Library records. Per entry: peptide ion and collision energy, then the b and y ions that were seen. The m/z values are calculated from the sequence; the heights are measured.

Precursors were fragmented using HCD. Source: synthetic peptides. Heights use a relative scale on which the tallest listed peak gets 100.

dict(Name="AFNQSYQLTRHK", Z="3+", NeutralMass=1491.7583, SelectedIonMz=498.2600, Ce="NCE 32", peak_list={147.113: (11, "y1"), 219.113: (25, "b2"), 284.172: (11, "y2"), 327.706: (2, "y5^2"), 391.735: (2, "y6^2"), 440.273: (8, "y3"), 473.267: (10, "y7^2"), 516.783: (26, "y8^2"), 541.320: (18, "y4"), 580.812: (19, "y9^2"), 637.834: (100, "y10^2"), 654.405: (23, "y5"), 711.368: (15, "y11^2"), 782.463: (22, "y6"), 945.526: (20, "y7"), 1032.558: (33, "y8")})

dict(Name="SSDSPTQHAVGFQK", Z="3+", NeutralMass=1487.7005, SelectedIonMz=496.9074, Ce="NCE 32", peak_list={147.113: (20, "y1"), 175.071: (56, "b2"), 240.134: (6, "y4^2"), 275.171: (9, "y2"), 290.098: (15, "b3"), 377.130: (5, "b4"), 393.716: (8, "y7^2"), 422.240: (4, "y3"), 457.746: (4, "y8^2"), 479.261: (31, "y4"), 508.270: (14, "y9^2"), 556.796: (100, "y10^2"), 578.330: (22, "y5"), 600.312: (68, "y11^2"), 649.367: (29, "y6"), 657.826: (40, "y12^2"), 701.341: (16, "y13^2"), 786.426: (33, "y7"), 914.484: (8, "y8"), 1015.532: (9, "y9"), 1112.585: (6, "y10")})

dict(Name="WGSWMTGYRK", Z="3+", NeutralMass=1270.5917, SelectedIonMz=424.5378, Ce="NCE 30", peak_list={147.113: (7, "y1"), 244.108: (1, "b2"), 262.153: (9, "y4^2"), 303.214: (3, "y2"), 312.677: (13, "y5^2"), 331.140: (11, "b3"), 378.197: (7, "y6^2"), 466.277: (10, "y3"), 471.237: (6, "y7^2"), 514.753: (5, "y8^2"), 523.299: (71, "y4"), 543.263: (16, "y9^2"), 563.250: (1, "b9^2"), 624.346: (100, "y5"), 755.387: (41, "y6"), 941.466: (3, "y7")})

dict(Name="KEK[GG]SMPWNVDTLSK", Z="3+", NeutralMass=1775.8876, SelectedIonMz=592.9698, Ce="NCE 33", peak_list={147.113: (20, "y1"), 234.145: (27, "y2"), 258.145: (5, "b2"), 347.229: (10, "y3"), 359.681: (5, "b5^2"), 408.208: (13, "b6^2"), 448.277: (28, "y4"), 500.283: (8, "b3"), 501.247: (7, "b7^2"), 530.277: (35, "y9^2"), 558.269: (11, "b8^2"), 563.304: (53, "y5"), 587.315: (20, "b4"), 607.803: (3, "b9^2"), 662.372: (46, "y6"), 718.355: (86, "b5"), 776.415: (100, "y7"), 815.408: (3, "b6"), 962.494: (34, "y8"), 1001.487: (9, "b7"), 1059.547: (26, "y9"), 1115.530: (4, "b8")})